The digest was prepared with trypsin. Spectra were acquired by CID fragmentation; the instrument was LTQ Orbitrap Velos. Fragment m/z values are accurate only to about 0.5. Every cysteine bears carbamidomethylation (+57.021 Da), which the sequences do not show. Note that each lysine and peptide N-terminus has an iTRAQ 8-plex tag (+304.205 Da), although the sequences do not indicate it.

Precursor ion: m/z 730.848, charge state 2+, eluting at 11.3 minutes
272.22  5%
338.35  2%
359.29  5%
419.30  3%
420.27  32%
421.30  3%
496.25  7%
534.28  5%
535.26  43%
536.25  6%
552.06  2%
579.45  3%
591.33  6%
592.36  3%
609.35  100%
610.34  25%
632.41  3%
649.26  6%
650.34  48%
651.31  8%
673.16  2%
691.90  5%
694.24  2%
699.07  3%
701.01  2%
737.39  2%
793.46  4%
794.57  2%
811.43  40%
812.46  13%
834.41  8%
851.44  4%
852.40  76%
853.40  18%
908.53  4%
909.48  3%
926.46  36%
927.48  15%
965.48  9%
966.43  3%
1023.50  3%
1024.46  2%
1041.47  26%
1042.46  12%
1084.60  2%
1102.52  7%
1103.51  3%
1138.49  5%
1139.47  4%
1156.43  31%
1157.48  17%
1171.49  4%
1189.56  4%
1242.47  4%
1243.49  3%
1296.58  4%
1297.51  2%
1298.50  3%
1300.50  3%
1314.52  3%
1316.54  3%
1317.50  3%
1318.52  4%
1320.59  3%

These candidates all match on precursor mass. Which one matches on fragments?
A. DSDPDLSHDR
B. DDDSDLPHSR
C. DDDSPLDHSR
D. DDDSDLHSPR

D fits best.

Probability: 0.99
Identified fragments: y2 272.22; y3 359.29; y4 496.25; y5 609.35; y7 811.43; y8 926.46; y9 1041.47; b1 420.27; b2 535.26; b3 650.34; b4 737.39; b5 852.40; b6 965.48; b7 1102.52; b8 1189.56; y5-H2O 591.33; y7-H2O 793.46; y8-H2O 908.53; y9-H2O 1023.50; b3-H2O 632.41; b5-H2O 834.41; b7-H2O 1084.60; b8-H2O 1171.49; b1 13C 421.30; b2 13C 536.25; y5 13C 610.34; b3 13C 651.31; y7-H2O 13C 794.57; y7 13C 812.46; b5 13C 853.40; y8 13C 927.48; b6 13C 966.43; y9 13C 1042.46; b7 13C 1103.51